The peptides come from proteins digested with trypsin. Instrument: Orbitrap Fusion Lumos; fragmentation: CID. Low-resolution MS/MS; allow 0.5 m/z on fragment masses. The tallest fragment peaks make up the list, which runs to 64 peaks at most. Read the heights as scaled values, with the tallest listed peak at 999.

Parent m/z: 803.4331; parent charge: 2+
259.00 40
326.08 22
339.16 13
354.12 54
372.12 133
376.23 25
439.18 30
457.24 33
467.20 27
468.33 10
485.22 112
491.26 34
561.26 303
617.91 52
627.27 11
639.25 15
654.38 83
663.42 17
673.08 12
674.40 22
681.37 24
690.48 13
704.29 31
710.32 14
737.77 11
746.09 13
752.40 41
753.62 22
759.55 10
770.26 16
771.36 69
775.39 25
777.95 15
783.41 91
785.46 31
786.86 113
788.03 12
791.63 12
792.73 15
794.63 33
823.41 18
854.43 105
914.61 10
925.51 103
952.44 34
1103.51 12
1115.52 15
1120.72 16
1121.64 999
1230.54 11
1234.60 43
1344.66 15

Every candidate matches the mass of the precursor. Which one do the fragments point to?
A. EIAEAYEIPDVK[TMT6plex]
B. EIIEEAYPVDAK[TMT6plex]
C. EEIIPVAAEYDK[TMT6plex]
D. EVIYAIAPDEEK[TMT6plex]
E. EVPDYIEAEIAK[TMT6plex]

Answer: C

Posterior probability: 99%
Identified fragments: 376.23: y1, 491.26: y2, 654.38: y3, 783.41: y4, 854.43: y5, 925.51: y6, 1121.64: y8, 561.26: y8++, 1234.60: y9, 617.91: y9++, 674.40: y10++, 259.00: b2, 372.12: b3, 485.22: b4, 681.37: b6, 752.40: b7, 823.41: b8, 952.44: b9, 1115.52: b10, 1230.54: b11, 354.12: b3-H2O, 467.20: b4-H2O, 457.24: a4, 794.63: precursor-H2O++, 468.33: b4-H2O M+1